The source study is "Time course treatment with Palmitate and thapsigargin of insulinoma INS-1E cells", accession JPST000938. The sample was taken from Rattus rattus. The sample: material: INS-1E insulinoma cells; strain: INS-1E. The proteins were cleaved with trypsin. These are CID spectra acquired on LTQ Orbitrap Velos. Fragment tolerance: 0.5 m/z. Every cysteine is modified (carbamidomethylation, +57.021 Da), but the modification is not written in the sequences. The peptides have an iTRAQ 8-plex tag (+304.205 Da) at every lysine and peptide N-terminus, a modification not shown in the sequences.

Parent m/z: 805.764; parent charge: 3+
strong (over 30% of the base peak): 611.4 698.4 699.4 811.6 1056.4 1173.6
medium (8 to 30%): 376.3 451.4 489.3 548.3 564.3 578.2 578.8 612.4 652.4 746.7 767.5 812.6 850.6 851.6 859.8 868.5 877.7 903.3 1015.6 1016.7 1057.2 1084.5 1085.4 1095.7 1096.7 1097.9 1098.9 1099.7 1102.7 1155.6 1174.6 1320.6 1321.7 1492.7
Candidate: ALYDTFSAFGNILSCK [99%]
Mods: only the fixed ones
Formula: C96[13C]14H171N25[15N]2O31S
Explained intensity: 77%
Measured neutral mass: 2414.270 Da
Stretches of unproven order: G10-N11
Labelled peaks: 451.4 [y1], 611.4 [y2], 698.4 [y3], 811.6 [y4], 1095.7 [y7], 548.3 [y7++], 376.3 [b1], 489.3 [b2], 652.4 [b3], 767.5 [b4], 868.5 [b5], 1015.6 [b6], 1102.7 [b7], 1173.6 [b8], 1320.6 [b9], 746.7 [b11++], 859.8 [b13++], 903.3 [b14++], 1084.5 [b7-H2O], 1155.6 [b8-H2O], 850.6 [b13-H2O++], 612.4 [y2 isotope], 699.4 [y3 isotope], 812.6 [y4 isotope], 1016.7 [b6 isotope], 1174.6 [b8 isotope], 1321.7 [b9 isotope]